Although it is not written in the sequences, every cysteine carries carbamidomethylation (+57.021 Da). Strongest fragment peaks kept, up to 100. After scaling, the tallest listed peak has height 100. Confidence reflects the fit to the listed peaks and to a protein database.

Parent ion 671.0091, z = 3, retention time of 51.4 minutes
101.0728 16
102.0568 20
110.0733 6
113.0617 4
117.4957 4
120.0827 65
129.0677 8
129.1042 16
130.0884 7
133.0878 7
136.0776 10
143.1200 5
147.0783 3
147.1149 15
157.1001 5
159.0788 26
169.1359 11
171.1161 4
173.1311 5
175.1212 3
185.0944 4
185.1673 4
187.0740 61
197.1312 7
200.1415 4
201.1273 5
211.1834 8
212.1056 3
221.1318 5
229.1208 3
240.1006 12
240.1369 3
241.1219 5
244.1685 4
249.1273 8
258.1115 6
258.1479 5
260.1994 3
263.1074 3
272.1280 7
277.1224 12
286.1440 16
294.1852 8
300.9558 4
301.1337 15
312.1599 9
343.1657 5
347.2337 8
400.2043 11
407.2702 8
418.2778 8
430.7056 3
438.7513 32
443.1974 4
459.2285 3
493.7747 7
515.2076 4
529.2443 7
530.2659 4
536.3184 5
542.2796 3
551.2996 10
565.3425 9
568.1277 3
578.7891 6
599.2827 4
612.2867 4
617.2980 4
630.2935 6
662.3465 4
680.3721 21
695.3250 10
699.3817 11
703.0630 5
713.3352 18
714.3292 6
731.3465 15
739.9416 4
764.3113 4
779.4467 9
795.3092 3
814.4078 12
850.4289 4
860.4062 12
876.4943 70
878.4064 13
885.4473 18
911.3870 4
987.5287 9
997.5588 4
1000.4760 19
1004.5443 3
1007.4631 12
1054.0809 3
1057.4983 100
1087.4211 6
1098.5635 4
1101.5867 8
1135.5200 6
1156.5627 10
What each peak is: y1 (147.1149); y2 (260.1994); y3 (347.2337); y5 (565.3425); y6 (680.3721); y7 (779.4467); y8 (876.4943); y8 2+ (438.7513); b2 (301.1337); b3 (400.2043); b4 (529.2443); b5 (630.2935); b6 (731.3465); b8 (1007.4631); b9 (1135.5200); y1-H2O (129.1042); y1-NH3 (130.0884); y4-NH3 2+ (201.1273); y9-NH3 (987.5287); y9-H2O 2+ (493.7747); b5-H2O (612.2867); b6-H2O (713.3352); b7-H2O (860.4062); b7-H2O 2+ (430.7056); int. PVD (312.1599); int. PVDF (459.2285); int. PVDFA (530.2659); int. PVDFAS (617.2980); immonium Q (101.0728); immonium E (102.0568); immonium H (110.0733); immonium F (120.0827); immonium Y (136.0776)
Ranking:
  YHVETTFEQPVDFASIK (confidence 0.99)
Molecular formula: C93H135N21O29
Share of listed intensity explained: 44%
Another precursor seems to contribute: DAVGDADYELFK [z=2] - b2 (187.0740); b3 (286.1440); y2 (294.1852); b4 (343.1657); y3 (407.2702); y4 (536.3184); y5 (699.3817); y6 (814.4078); y7 (885.4473); y8 (1000.4760); y9 (1057.4983); y10 (1156.5627)

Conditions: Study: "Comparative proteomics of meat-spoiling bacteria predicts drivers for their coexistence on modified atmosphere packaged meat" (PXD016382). Recorded for this sample: material: bacterial cells; medium: meat simulation medium; time: exponential growth phase. Cleavage enzyme: trypsin. These are HCD spectra acquired on Q Exactive HF-X.